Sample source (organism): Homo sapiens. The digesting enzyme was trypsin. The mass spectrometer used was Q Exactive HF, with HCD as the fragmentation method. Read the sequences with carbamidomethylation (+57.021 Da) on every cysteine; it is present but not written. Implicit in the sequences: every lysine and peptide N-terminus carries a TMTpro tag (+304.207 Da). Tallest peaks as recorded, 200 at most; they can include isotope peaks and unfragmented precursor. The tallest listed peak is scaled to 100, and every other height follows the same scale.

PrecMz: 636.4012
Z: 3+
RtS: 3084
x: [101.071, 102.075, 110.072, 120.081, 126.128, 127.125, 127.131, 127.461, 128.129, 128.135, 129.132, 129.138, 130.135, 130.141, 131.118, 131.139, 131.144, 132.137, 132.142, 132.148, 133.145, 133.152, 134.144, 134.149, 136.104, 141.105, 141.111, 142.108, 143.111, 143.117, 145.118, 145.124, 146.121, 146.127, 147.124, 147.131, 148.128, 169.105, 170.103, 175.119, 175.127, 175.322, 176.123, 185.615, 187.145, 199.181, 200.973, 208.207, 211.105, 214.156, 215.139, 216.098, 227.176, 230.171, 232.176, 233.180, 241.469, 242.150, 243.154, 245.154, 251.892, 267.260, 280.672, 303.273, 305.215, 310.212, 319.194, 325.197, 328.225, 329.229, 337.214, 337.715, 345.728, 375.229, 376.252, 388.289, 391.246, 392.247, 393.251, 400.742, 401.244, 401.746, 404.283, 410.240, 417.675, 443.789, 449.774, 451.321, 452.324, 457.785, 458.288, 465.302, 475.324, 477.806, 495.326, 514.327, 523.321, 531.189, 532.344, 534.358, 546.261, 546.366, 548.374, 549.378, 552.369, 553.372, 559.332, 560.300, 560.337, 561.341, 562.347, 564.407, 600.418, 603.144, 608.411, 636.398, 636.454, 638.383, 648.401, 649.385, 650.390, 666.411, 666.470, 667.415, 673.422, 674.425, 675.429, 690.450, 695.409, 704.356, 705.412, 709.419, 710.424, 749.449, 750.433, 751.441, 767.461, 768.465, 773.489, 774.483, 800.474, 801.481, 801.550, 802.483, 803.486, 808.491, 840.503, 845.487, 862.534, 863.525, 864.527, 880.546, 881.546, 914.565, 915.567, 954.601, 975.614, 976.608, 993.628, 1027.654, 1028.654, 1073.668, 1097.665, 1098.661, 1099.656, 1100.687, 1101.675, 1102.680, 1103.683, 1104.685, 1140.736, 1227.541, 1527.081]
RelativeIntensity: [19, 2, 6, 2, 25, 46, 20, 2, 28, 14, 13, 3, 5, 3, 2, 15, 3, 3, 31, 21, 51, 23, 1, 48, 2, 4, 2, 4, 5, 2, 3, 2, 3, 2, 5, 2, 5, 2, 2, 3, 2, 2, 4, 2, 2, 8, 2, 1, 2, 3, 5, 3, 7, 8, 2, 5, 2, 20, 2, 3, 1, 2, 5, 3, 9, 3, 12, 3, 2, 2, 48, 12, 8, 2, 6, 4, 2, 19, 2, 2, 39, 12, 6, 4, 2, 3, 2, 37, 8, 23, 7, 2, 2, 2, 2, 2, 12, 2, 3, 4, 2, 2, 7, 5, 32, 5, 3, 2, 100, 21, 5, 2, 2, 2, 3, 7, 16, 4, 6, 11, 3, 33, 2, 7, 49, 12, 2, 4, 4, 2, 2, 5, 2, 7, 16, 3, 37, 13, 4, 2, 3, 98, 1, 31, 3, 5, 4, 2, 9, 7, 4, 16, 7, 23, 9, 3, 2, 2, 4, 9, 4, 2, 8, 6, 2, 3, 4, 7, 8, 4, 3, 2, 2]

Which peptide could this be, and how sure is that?
SPALQILLTNTK
How sure: high

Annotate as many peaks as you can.
Q immonium (101.071), Q immonium isotope (102.075), reporter ion (126.128), reporter ion (127.125), reporter ion (127.131), reporter ion (128.129), reporter ion (128.135), reporter ion (129.132), reporter ion (129.138), reporter ion (130.135), reporter ion (130.141), reporter ion (131.139), reporter ion (131.144), reporter ion (132.137), reporter ion (132.142), reporter ion (132.148), reporter ion (133.145), reporter ion (133.152), reporter ion (134.144), reporter ion (134.149), internal-LT-CO (187.145), internal-IL-CO (199.181), internal-LQ-CO (214.156), internal-LT (215.139), internal-TN (216.098), internal-IL (227.176), internal-LQ (242.150), internal-LQ isotope (243.154), whole tag (305.215), internal-LLT-H2O (310.212), y3-NH3 2+ (325.197), internal-LLT (328.225), y4-H2O 2+ (375.229), b1 (392.247), b1 isotope (393.251), internal-PALQ (410.240), y1 (451.321), y1 isotope (452.324), internal-PALQI (523.321), a3 (532.344), y2-H2O (534.358), y2 (552.369), y2 isotope (553.372), b3 (560.337), b3 isotope (561.341), b3 2nd isotope (562.347), parent 3+ (636.398), y3-H2O (648.401), y3-NH3 (649.385), y3-NH3 isotope (650.390), y3 (666.411), y3 isotope (667.415), b4 (673.422), b4 isotope (674.425), b4 2nd isotope (675.429), y4-H2O (749.449), y4-NH3 (750.433), y4-NH3 isotope (751.441), y4 (767.461), y4 isotope (768.465), a5 (773.489), b5 (801.481), b5 isotope (802.483), b5 2nd isotope (803.486), y5-H2O (862.534), y5-NH3 (863.525), y5-NH3 isotope (864.527), y5 (880.546), y5 isotope (881.546), b6 (914.565), b6 isotope (915.567), y6-H2O (975.614), y6 (993.628), b7 (1027.654), b7 isotope (1028.654), b8 (1140.736)

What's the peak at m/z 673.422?
The annotation at m/z 673.422 is b4, which stands for the first 4 residues (SPAL), charge 1+.